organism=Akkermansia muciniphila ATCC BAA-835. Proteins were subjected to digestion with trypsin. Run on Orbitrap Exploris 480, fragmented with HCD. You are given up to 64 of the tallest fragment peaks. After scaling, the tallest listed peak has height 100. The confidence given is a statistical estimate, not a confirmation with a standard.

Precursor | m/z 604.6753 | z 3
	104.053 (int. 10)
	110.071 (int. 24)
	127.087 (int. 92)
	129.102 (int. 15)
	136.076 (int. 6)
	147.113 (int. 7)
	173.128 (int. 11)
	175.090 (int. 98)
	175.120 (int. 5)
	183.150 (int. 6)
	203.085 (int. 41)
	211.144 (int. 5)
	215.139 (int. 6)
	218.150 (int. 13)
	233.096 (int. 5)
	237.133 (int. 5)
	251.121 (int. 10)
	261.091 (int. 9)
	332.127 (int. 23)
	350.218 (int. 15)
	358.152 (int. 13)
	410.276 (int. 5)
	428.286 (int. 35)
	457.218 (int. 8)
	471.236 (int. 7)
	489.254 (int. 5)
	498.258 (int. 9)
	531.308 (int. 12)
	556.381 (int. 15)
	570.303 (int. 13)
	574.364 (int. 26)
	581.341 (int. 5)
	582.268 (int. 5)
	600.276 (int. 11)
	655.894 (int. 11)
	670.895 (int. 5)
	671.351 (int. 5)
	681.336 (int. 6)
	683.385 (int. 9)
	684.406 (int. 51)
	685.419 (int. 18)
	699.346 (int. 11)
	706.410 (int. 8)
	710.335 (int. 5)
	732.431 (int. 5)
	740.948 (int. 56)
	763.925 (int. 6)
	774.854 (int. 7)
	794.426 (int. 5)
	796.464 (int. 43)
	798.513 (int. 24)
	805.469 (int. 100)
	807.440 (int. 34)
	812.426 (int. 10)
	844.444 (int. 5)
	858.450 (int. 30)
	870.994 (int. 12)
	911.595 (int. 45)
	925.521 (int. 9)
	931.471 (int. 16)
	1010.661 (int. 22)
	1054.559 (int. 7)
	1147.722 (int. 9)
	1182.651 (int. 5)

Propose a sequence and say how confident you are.
AMELGYHVLLEKPIAK
Chance of being right: 99%
Not ruled out: none in contention

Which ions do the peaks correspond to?
104.05 immonium M | 110.07 immonium H | 129.10 y1-18 | 136.08 immonium Y | 147.11 y1 | 175.09 a2 | 183.15 int. PI-28 | 203.09 b2 | 211.14 int. PI | 218.15 y2 | 233.10 int. ME-28 | 237.13 int. HV | 261.09 int. ME | 332.13 b3 | 350.22 int. HVL | 358.15 int. GYH | 410.28 y4-18 | 428.29 y4 | 457.22 int. GYHV | 471.24 int. LGYH | 556.38 y5 | 574.36 y10(2+) | 655.89 y11(2+) | 684.41 y12(2+) | 685.42 y6 | 732.43 y13-17(2+) | 740.95 y13(2+) | 796.46 y14-18(2+) | 798.51 y7 | 805.47 y14(2+) | 870.99 y15(2+) | 911.60 y8 | 1010.66 y9 | 1147.72 y10

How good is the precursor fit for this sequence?
The computed m/z is 604.6745; the error is therefore +1.4 ppm.

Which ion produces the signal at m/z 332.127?
You are looking at b3 at m/z 332.127, which corresponds to the first 3 residues (AME), charge 1+.

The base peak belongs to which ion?
m/z: 805.469 | Ion: y14(2+) | Description: the last 14 residues (ELGYHVLLEKPIAK), charge 2+

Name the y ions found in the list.
y1, y2, y4, y5, y6, y7, y8, y9, y10, y11, y12, y13, y14 and y15.